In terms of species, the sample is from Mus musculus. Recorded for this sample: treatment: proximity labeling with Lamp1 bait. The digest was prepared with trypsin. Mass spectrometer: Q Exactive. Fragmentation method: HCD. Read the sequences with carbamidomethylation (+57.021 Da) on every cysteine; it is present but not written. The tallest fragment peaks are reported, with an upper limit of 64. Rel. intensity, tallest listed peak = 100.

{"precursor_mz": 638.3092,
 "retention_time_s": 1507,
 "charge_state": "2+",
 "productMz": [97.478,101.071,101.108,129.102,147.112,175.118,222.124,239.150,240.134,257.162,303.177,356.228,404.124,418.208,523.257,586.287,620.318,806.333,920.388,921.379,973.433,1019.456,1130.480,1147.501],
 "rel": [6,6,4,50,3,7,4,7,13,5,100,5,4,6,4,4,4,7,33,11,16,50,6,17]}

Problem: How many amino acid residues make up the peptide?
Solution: 10 residues.

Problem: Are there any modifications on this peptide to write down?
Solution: The answer is no.

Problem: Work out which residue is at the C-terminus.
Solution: Arginine (R).

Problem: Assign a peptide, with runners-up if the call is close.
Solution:
1) KQVNCEVDQR | 99%

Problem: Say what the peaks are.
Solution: 175.12 is y1 +R; 303.18 is y2 +Q; 418.21 is y3 +D; 806.33 is y6 +CEV; 920.39 is y7 +N; 1019.46 is y8 +V; 1147.50 is y9 +Q; 257.16 is b2 +KQ; 356.23 is b3 +V; 973.43 is b8; 1130.48 is y9-17; 239.15 is b2-18; 240.13 is b2-17; 101.11 is a1; 404.12 is int NCE; 101.07 is immonium Q

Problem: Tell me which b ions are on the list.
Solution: b2, b3 and b8.

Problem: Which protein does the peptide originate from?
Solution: Acetyl-CoA carboxylase 1 (Acaca, Q5SWU9), residues 1337 to 1346.

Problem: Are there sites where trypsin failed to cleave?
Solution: Yes; the enzyme missed 1, after K1.